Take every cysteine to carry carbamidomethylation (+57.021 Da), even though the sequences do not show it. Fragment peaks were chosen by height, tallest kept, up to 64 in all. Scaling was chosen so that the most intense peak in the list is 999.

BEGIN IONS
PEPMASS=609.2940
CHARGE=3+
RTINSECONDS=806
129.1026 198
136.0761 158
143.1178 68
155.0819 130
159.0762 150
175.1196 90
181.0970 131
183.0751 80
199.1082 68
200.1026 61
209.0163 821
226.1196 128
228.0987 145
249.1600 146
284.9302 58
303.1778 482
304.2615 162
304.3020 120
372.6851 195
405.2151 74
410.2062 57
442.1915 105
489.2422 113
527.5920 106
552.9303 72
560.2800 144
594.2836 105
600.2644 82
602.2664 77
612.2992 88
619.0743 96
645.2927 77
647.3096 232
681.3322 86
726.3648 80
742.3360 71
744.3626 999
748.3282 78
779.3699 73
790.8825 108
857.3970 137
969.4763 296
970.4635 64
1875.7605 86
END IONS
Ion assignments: 175.1196 -> y1, 303.1778 -> y2, 489.2422 -> y4, 560.2800 -> y5, 647.3096 -> y6, 744.3626 -> y7, 372.6851 -> y7 2+, 969.4763 -> y9, 790.8825 -> y14 2+, 527.5920 -> y14 3+, 159.0762 -> b2, 600.2644 -> b6, 857.3970 -> b8, 228.0987 -> b3-H2O, 226.1196 -> int PQ, 410.2062 -> int PQPS, 442.1915 -> int SPEQ, 612.2992 -> int PEQKE
Candidate: ASSPEQKEPQPSAADQR (prob. 0.99)
Formula: C74H120N24O30
Calculated monoisotopic mass: 1824.8602 Da
Precursor error: -0.0 ppm
Backbone bonds with an ion: 10 of 16
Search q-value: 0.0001
Source protein: GTPase activating protein for Arf protein (TGGT1_309220, S7W7Q4)
Residues: 216-232

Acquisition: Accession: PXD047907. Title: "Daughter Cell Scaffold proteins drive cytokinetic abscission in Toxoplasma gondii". Sampled organism(s): Toxoplasma gondii GT1. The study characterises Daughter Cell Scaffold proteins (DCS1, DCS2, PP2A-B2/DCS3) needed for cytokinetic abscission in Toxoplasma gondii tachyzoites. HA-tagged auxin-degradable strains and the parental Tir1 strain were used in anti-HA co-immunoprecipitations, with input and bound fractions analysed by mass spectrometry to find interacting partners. Conditions of this sample: material: tachyzoites. enzyme=trypsin. Measurements were performed with Q Exactive as the instrument.